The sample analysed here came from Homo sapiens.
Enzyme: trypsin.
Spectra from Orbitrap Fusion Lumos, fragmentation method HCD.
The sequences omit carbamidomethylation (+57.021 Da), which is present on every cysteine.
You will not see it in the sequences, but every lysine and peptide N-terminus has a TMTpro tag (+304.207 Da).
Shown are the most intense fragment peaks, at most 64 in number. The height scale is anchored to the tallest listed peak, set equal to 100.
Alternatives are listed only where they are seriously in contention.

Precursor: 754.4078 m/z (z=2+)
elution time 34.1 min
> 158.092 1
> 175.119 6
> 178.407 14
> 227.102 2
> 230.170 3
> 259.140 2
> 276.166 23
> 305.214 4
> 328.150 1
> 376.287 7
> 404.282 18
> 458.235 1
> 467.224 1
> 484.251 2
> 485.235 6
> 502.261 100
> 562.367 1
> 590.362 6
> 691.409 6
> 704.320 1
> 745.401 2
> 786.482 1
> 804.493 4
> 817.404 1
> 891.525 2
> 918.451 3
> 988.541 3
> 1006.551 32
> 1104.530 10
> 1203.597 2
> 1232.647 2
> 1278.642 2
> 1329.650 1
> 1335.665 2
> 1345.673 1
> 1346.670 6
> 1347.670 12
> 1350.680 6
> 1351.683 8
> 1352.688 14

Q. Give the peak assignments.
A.
158.09: y1-NH3
175.12: y1
227.10: internal PE
259.14: y2-NH3
276.17: y2
305.21: cleaved tag
328.15: internal PET
376.29: a1
404.28: b1
484.25: y4-H2O
485.24: y4-NH3
502.26: y4
562.37: a2
590.36: b2
691.41: b3
704.32: y6
745.40: parent-H2O^2
786.48: b4-H2O
804.49: b4
817.40: y7
891.53: b5
918.45: y8
988.54: b6-H2O
1006.55: b6
1104.53: y9
1232.65: b8

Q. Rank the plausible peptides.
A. VWTLSDPETR [confident, 99%]